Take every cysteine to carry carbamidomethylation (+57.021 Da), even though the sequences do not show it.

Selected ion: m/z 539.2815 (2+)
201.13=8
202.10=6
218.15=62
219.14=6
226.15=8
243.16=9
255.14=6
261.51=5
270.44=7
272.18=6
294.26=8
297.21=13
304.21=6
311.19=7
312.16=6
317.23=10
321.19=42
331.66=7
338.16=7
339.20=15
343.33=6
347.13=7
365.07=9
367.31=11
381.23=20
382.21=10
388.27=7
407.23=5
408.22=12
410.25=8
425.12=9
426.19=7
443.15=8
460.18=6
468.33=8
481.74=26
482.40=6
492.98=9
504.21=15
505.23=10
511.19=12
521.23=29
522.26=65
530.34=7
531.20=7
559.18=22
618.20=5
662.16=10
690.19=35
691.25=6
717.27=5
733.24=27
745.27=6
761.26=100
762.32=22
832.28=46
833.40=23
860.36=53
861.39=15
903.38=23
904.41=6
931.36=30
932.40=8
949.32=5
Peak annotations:
218.15  y2
317.23  y3
388.27  y4
618.20  y6
481.74  y9 2+
272.18  b2
460.18  b4
559.18  b5
690.19  b6
761.26  b7
381.23  b7 2+
860.36  b8
931.36  b9
201.13  y2-NH3
255.14  b2-NH3
311.19  b3-H2O
443.15  b4-NH3
733.24  a7
903.38  a9
530.34  prec-H2O 2+
691.25  b6 M+1
762.32  b7 M+1
861.39  b8 M+1
932.40  b9 M+1
Peptide call: DRGMVMAVAK (near certain)
Modifications: none | Molecular formula: C44H80N14O13S2 | Calculated mass: 1076.5471 Da | Mass error: +1.3 ppm | Matched intensity: 51% | Bond coverage: 8 of 9 | Species: Bacillus subtilis | Stretches of unproven order: G3-M4

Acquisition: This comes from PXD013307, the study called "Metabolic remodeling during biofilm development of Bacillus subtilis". Species sampled: Bacillus subtilis subsp. subtilis NCIB 3610 = ATCC 6051 = DSM 10. The proteins had been digested by trypsin. Ions fragmented via HCD. The fragment scans are low resolution (about ±0.5 m/z).